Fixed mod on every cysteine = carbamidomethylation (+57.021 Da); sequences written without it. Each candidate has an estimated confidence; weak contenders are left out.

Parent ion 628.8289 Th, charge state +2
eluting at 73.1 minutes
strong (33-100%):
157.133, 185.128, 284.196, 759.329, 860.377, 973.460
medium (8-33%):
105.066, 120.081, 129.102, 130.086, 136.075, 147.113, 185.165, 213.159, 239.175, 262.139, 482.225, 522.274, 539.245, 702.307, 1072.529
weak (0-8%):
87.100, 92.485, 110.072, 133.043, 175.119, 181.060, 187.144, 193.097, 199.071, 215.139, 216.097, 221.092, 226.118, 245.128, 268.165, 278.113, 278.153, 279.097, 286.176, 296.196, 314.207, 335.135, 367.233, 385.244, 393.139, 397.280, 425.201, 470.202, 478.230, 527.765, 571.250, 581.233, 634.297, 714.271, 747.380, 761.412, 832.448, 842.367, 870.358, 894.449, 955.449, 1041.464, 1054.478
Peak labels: {"129.102": "y1-H2O", "130.086": "y1-NH3", "136.075": "imm Y", "147.113": "y1", "157.133": "a2", "185.128": "b2", "185.165": "int LV-CO", "187.144": "int LT-CO", "193.097": "int GY-CO", "213.159": "int LV", "215.139": "int LT", "221.092": "int GY", "262.139": "y2", "278.113": "int GYG", "279.097": "int YD", "284.196": "b3", "296.196": "int VLT-H2O", "314.207": "int VLT", "335.135": "int GYGG", "393.139": "int GGYD", "397.280": "b4", "425.201": "y3", "478.230": "y9-H2O²⁺", "482.225": "y4", "527.765": "y10-H2O²⁺", "539.245": "y5", "702.307": "y6", "759.329": "y7", "832.448": "b9", "842.367": "y8-H2O", "860.377": "y8", "955.449": "y9-H2O", "973.460": "y9", "1072.529": "y10"}
Candidate sequences:
  ALVLTGYGGYDK [high]
Precursor mass error: -1.3 ppm; Precursor neutral mass: 1255.643 Da; Stretches of unproven order: A1-L2

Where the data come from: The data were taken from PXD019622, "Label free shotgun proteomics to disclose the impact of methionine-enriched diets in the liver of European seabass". Species sampled: Dicentrarchus labrax. Conditions of this sample: material: liver; time: 85 days of feeding. The enzyme used for digestion was trypsin. Measured on Q Exactive.